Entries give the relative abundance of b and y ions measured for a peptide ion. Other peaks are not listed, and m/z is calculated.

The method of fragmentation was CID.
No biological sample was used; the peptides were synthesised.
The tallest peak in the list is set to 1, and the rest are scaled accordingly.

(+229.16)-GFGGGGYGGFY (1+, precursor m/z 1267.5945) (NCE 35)
434.260(0.100) <b2>, 491.282(0.120) <b3>, 548.303(0.140) <b4>, 605.324(0.180) <b5>
606.256(0.010) <y5>, 662.346(0.340) <b6>, 663.277(0.010) <y6>, 825.409(0.570) <b7>
834.342(0.030) <y9>, 882.431(0.480) <b8>, 939.452(0.720) <b9>, 981.410(0.050) <y10>
1086.521(1.000) <b10>

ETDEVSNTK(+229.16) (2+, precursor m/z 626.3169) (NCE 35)
231.098(0.020) <b2>, 346.124(0.010) <b3>, 376.276(0.470) <y1>, 389.237(0.050) <y5++>
475.167(0.100) <b4>, 477.323(0.380) <y2>, 511.272(0.100) <y7++>, 561.796(0.020) <y8++>
574.235(0.380) <b5>, 591.366(0.300) <y3>, 661.268(0.190) <b6>, 678.398(1.000) <y4>
775.310(0.080) <b7>, 777.467(0.180) <y5>, 876.358(0.120) <b8>, 906.509(0.020) <y6>
1021.536(0.020) <y7>

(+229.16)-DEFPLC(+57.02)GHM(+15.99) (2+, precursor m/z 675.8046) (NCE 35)
303.112(0.030) <y2>, 345.197(0.040) <b1>, 360.134(0.050) <y3>, 474.240(0.070) <b2>
503.710(0.010) <y8++>, 520.164(0.080) <y4>, 593.282(1.000) <b8++>, 621.308(0.220) <b3>
633.248(0.040) <y5>, 718.361(0.020) <b4>, 730.301(0.080) <y6>, 831.445(0.150) <b5>
877.370(0.050) <y7>, 991.476(0.150) <b6>, 1006.412(0.020) <y8>, 1048.497(0.160) <b7>
1185.556(0.030) <b8>

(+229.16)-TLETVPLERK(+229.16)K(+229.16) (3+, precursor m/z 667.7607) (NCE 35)
331.218(0.188) <b1>, 367.270(0.031) <y2++>, 376.276(0.188) <y1>, 444.302(0.188) <b2>
445.321(0.750) <y3++>, 509.842(0.062) <y4++>, 566.384(0.031) <y5++>, 573.345(0.406) <b3>
614.911(0.406) <y6++>, 634.874(0.250) <b9++>, 674.392(0.156) <b4>, 714.969(0.906) <y8++>
733.534(0.125) <y2>, 773.461(0.281) <b5>, 779.490(0.500) <y9++>, 813.503(0.062) <b10++>
836.032(1.000) <y10++>, 889.635(0.062) <y3>, 983.597(0.031) <b7>, 1112.640(0.125) <b8>
1228.814(0.125) <y6>

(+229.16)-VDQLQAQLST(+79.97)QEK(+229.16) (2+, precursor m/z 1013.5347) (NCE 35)
329.239(0.100) <b1>, 376.276(0.730) <y1>, 444.266(1.000) <b2>, 505.318(0.340) <y2>
507.757(0.050) <y6++>, 572.324(0.410) <b3>, 633.377(0.930) <y3>, 671.334(0.190) <y9++>
685.408(0.400) <b4>, 791.906(0.030) <y11++>, 813.467(0.670) <b5>, 814.391(0.450) <y4>
849.419(0.100) <y12++>, 884.504(0.640) <b6>, 901.423(0.510) <y5>, 1125.646(0.810) <b8>
1142.566(0.010) <y7>, 1212.679(0.160) <b9>, 1213.603(0.340) <y8>, 1341.661(0.020) <y9>
1393.693(0.020) <b10>, 1454.745(0.090) <y10>, 1521.751(0.080) <b11>, 1582.804(0.100) <y11>
1650.794(0.260) <b12>, 1697.831(0.070) <y12>

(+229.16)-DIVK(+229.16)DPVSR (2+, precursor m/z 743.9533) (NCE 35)
345.197(0.030) <b1>, 458.272(0.870) <y4>, 515.321(0.070) <b5++>, 557.350(0.020) <b3>
571.858(0.200) <y8++>, 573.299(0.020) <y5>, 613.381(0.020) <b7++>, 656.897(0.010) <b8++>
914.608(0.030) <b4>, 930.557(0.010) <y6>, 1029.635(1.000) <b5>, 1142.709(0.020) <y8>
1312.788(0.020) <b8>